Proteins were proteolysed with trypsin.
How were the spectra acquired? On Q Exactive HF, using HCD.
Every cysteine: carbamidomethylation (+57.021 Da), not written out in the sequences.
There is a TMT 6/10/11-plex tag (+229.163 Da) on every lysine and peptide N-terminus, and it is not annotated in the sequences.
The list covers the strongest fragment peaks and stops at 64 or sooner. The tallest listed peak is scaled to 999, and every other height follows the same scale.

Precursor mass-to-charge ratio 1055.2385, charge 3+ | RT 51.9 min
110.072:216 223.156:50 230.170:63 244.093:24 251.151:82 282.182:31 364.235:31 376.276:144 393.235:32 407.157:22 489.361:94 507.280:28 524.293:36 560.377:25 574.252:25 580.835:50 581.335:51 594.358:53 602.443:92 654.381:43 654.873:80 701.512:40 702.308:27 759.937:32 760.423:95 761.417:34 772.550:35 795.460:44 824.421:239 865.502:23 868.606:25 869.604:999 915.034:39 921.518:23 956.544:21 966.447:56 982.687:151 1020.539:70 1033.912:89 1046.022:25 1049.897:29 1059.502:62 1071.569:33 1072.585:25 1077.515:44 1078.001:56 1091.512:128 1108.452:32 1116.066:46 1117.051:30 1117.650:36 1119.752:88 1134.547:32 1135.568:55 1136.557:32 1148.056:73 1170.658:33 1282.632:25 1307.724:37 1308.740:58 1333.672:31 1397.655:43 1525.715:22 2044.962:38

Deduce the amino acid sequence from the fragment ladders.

Precursor m/z 1055.2385, charge 3+, neutral mass 3162.694 Da.

Beginning at water plus a proton (19.018), read the y ions from the C-terminus:
y1 376.276: +357.258 = K(+229.16)
y2 489.361: +113.085 = L/I
y3 602.443: +113.082 = L/I
y4 701.512: +99.069 = V
y5 772.550: +71.038 = A
y6 869.604: +97.054 = P
y7 982.687: +113.083 = L/I
y8 1119.752: +137.065 = H
Subtracting the last y ion from MH+: 2043.95 = an open gap

Start at 1.007 (a proton) and follow the b series from the N-terminus:
b1 393.235: +392.228 = Y with the terminal +229.16
b2 507.280: +114.045 = N
b? 824.421: +317.141 = an open gap
b? 1020.539: +196.118 = a gap that may be P + V (this step gives no order)
b? 1135.568: +115.029 = D
b? 1282.632: +147.064 = F
b? 1397.655: +115.023 = D
b? 1525.715: +128.060 = Q
b? 2044.962: +519.247 = an open gap

That gives YN(317.141 Da)(196.118 Da)DFDQ(519.247 Da)HLPAVLLK; these steps do not settle the rest. Any L could be I.

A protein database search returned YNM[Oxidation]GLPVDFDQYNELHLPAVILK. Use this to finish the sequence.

- M[Oxidation]GL: calculated 317.141, observed 317.141
- PV: calculated 196.121, observed 196.118
- YNEL: calculated 519.233, observed 519.247
Peptide mass: 3162.683 Da (calculated).

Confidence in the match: 0.99
Peak annotations: 376.28: y1, 489.36: y2, 602.44: y3, 701.51: y4, 772.55: y5, 869.60: y6, 982.69: y7, 1119.75: y8, 560.38: y8^2+, 1072.59: y16^2+, 1170.66: y18^2+, 393.24: b1, 507.28: b2, 824.42: b5, 1020.54: b7, 1135.57: b8, 1282.63: b9, 1397.66: b10, 1525.72: b11, 2044.96: b15, 1091.51: b16^2+, 1148.06: b17^2+, 760.42: b5-CH4SO, 956.54: b7-CH4SO, 1071.57: b8-CH4SO, 1333.67: b10-CH4SO, 223.16: int(LH-CO), 244.09: int(DQ), 251.15: int(LH), 282.18: int(LPA), 364.24: int(LHL), 407.16: int(DQY), 574.25: int(PVDFD), 702.31: int(PVDFDQ), 110.07: immonium H, 230.17: cleaved tag